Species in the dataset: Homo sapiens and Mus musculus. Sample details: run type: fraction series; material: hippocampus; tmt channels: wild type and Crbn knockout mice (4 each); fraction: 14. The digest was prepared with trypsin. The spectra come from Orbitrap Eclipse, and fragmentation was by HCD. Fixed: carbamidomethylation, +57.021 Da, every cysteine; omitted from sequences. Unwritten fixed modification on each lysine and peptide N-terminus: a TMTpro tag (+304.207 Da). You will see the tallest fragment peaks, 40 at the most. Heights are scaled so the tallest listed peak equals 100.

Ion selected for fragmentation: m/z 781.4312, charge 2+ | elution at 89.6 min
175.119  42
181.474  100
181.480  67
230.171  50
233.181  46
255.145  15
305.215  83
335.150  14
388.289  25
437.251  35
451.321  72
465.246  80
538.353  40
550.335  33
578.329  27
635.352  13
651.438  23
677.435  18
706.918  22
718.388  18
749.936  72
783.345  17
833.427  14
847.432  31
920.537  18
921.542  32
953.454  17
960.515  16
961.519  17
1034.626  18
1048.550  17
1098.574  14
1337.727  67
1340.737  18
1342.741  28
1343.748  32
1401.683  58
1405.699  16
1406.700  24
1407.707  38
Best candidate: CIGM[Oxidation]ELSK - 0.99
Mods: oxidation on M4
Formula: C54[13C]14H118N12[15N]4O20S2
Calculated mass: 1560.8501 Da
Observed mass: 1560.848 Da
Fragment assignments: whole tag (305.215), a1 (437.251), y1 (451.321), b1 (465.246), y2 (538.353), a2 (550.335), b2 (578.329), b3 (635.352), y3 (651.438), b4-CH4SO (718.388), b5-CH4SO (847.432), y6-CH4SO (920.537), b6-CH4SO (960.515), b6-CH4SO iso1 (961.519)